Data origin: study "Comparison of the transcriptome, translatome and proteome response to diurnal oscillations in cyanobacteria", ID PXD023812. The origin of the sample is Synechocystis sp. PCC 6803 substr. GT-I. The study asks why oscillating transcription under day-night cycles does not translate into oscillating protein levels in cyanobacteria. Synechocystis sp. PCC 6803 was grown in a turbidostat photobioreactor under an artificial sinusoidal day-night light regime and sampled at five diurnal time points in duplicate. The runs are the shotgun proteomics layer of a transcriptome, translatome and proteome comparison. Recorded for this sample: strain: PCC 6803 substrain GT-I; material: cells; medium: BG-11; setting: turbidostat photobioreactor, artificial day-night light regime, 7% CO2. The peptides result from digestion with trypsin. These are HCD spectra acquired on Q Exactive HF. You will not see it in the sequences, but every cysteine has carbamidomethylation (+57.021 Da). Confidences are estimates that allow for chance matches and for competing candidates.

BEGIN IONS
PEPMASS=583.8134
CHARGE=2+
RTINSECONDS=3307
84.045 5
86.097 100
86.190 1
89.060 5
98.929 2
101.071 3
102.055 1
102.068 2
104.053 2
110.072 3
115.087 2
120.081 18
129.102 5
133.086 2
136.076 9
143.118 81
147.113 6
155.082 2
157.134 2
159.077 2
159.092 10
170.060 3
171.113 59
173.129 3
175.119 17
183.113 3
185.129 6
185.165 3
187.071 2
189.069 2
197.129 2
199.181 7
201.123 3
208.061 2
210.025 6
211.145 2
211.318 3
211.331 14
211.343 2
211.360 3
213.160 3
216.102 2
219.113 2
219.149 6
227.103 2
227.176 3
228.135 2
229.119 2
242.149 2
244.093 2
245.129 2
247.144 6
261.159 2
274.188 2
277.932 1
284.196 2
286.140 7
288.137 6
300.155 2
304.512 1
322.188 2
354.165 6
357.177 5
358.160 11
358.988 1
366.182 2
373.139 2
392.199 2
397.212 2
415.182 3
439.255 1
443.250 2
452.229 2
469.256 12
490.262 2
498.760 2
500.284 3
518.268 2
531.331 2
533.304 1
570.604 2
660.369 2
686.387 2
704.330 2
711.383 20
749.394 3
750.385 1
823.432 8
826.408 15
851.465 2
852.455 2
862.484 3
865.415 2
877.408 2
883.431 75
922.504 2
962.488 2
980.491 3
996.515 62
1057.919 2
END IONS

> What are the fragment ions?
y1+	175.12
y2+	322.19
y3+	469.26
y5+	711.38
y6+	826.41
y7+	883.43
y8+	996.52
y8++	498.76
b2+	171.11
b3+	284.20
y3-NH3+	452.23
y7-H2O+	865.42
a2+	143.12
internal VL-CO	185.17
internal VL	213.16
internal LF	261.16
internal LGD	286.14
internal DEL	358.16
internal LGDE	415.18
imm(E-H2O)	84.05
imm(L/I)	86.10
imm(E)	102.06
imm(F)	120.08

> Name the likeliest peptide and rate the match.
AVLGDELFFR
ID confidence: 99%